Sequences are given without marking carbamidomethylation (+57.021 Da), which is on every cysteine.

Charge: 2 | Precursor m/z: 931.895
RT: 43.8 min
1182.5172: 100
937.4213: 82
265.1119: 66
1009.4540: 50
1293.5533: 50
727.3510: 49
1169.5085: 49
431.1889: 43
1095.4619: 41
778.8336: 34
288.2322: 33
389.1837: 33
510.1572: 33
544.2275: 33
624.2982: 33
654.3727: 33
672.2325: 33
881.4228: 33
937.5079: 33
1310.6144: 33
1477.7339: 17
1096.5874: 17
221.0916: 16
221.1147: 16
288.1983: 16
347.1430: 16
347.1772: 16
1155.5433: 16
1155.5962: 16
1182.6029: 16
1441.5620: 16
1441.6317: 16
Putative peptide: YEEMQSSAGQYGEDLR
Probability: 0.90
Mods: none
Elemental formula: C77H115N21O31S
Explained intensity: 29%
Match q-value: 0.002
Identified fragments:
y11 1182.5172
y8 937.4213
a2 265.1119
y12-NH3 1293.5533
y2 288.1983

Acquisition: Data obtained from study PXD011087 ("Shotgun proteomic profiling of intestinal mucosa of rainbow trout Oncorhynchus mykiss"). Material from Oncorhynchus mykiss was analysed. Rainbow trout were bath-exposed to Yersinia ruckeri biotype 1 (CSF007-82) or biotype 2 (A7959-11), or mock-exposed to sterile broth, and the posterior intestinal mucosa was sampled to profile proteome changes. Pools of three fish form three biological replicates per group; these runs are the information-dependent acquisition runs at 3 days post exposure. Recorded for this sample: material: posterior intestinal mucosa; treatment: Yersinia ruckeri biotype 1 (CSF007-82) bath exposure; time: 3 days post exposure; extract: FASP tryptic digest. Proteolytic enzyme: trypsin. Mass spectrometer used: TripleTOF 5600.